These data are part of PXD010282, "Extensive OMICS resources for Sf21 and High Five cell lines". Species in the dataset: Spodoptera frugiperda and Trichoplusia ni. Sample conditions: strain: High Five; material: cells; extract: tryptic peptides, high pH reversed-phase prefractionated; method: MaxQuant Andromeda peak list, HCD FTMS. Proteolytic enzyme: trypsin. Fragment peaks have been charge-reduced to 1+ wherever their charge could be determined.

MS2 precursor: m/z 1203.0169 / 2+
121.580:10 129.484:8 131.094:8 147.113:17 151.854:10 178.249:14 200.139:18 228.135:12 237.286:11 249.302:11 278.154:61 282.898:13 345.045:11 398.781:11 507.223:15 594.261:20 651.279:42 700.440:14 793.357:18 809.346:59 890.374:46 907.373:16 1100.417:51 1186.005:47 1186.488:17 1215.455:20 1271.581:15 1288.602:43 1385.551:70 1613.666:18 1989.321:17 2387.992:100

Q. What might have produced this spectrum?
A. {"QVAENNHNLGIDC[+57.0215]MGTGSNDMK": 0.99}

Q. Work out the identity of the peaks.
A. 147.113 [y1 +K] | 278.154 [y2 +M] | 507.223 [y4 +ND] | 594.261 [y5 +S] | 651.279 [y6 +G] | 809.346 [y8 +GT] | 1100.417 [y10 +C[+57.0215]M] | 1215.455 [y11 +D] | 1385.551 [y13 +GI] | 228.135 [b2 +QV] | 793.357 [b7] | 890.374 [b8-NH3] | 1288.602 [b12-NH3] | 200.139 [a2]